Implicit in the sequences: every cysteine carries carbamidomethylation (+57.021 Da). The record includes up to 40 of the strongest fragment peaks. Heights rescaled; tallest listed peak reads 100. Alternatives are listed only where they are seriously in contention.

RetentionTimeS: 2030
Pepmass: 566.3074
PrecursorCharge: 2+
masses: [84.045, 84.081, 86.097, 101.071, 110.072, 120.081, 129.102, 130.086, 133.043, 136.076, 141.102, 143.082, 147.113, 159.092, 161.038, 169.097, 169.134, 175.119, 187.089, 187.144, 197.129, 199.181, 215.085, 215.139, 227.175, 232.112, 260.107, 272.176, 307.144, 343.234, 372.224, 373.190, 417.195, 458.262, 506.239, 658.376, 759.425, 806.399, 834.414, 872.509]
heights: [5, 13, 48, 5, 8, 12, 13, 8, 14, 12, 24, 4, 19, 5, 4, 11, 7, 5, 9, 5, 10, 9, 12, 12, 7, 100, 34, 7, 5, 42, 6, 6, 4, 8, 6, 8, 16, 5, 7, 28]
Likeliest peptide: CVLTTVDPVK [99%]
Share of listed intensity explained: 70%
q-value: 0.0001
Measured neutral mass: 1130.600 Da
Residues whose order the peaks leave open: C1-V2, T5-V6, P8-V9
Peak identities:
ion	m/z
a2	232.112
immonium L/I	86.097
y3	343.234
b2	260.107
y8	872.509
y1	147.113
y7	759.425
a1	133.043
y1-H2O	129.102
immonium K-NH3	84.081
internal LT	215.139
internal PV	197.129
y4	458.262
y6	658.376
y1-NH3	130.086
internal PV-CO	169.134
b3	373.190
internal LT-CO	187.144
internal TTVD	417.195

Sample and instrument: The protease here was trypsin. Fragmentation used: HCD.